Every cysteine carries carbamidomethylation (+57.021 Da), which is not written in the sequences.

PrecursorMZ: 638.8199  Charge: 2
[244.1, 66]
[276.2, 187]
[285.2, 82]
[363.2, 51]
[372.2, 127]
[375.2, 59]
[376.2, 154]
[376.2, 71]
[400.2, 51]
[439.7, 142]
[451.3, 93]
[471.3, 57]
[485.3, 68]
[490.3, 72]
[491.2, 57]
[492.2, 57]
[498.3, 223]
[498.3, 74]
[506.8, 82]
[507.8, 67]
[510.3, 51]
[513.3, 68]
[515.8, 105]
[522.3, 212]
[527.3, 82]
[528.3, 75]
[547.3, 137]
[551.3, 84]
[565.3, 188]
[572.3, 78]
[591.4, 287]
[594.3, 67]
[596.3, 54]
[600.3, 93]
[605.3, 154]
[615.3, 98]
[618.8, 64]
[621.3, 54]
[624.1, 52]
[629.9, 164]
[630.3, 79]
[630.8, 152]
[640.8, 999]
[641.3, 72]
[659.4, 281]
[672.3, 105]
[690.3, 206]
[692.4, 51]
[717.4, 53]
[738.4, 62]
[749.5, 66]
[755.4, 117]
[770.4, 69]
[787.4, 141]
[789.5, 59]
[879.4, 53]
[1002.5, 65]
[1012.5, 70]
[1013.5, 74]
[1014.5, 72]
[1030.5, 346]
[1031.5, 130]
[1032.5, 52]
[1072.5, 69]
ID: FVENQHFVEK
Est. probability: 99%
Runners-up: n/a
Molecular formula: C59H85N15O17 | Monoisotopic mass: 1275.6248 Da | Matched intensity: 37% | Backbone bonds with an ion: 8 of 9 | Neutral mass: 1275.625 Da | Order not shown by the fragments: E9-K10
Fragment assignments:
ion	m/z
y2	276.2
y3	375.2
b3	376.2
y7++	451.3
b4	490.3
y8-H2O++	506.8
y8++	515.8
y4	522.3
y9++	565.3
b5-H2O	600.3
precursor-H2O++	629.9
y5-H2O	641.3
y5	659.4
b6-NH3	738.4
b6	755.4
y6-NH3	770.4
y6	787.4
y8-H2O	1012.5
y8-NH3	1013.5
y8	1030.5
y8 13C	1031.5

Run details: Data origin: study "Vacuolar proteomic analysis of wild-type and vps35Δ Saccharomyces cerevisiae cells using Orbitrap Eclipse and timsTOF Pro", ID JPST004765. This one is from Saccharomyces cerevisiae. Label-free proteomics of vacuoles isolated from wild-type and vps35Δ (retromer-deficient) Saccharomyces cerevisiae BY4741 cells harvested at stationary phase. The aim is to identify retromer cargoes that accumulate on vacuoles when retromer fails and that promote vacuolar membrane curvature linked to lipid droplet degradation. Sample conditions: strain: BY4741; material: isolated vacuoles; genotype: vps35 deletion; time: stationary phase. The digestion used trypsin. MS2 resolution: low (0.5 m/z tolerance).